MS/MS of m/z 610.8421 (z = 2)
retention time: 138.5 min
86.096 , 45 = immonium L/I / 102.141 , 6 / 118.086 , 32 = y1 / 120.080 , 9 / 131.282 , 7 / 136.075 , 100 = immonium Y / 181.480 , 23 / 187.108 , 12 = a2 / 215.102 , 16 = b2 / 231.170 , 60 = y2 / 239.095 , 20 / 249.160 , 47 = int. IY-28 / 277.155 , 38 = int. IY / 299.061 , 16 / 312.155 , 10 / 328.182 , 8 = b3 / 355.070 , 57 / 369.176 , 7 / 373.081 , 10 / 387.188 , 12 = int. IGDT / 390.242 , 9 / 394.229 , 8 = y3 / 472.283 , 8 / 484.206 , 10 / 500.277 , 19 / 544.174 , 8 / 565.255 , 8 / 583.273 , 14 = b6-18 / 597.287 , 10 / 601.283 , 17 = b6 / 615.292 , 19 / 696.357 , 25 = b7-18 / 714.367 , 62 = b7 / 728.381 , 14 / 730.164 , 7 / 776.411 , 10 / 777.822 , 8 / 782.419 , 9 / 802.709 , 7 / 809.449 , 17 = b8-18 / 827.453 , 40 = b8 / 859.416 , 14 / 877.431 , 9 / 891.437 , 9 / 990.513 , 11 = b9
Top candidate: VDIGDTIIYLV
Certainty: 0.99
Modifications: none | Backbone bonds with an ion: 7 of 10 | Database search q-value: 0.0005 | Protein's organism: Homo sapiens | Cleavage: one end was not made by the enzyme | Stretches of unproven order: V1-D2, G4-T6

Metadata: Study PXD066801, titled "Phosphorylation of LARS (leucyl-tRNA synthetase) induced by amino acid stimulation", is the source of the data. The sample was prepared from Homo sapiens. The sample: strain: HEK293T; material: cells; genotype: overexpression of FLAG-tagged LARS; extract: anti-FLAG affinity purification, in-gel digest of LARS band. Proteolysis was carried out with trypsin. Tandem mass spectra were obtained on Orbitrap Eclipse.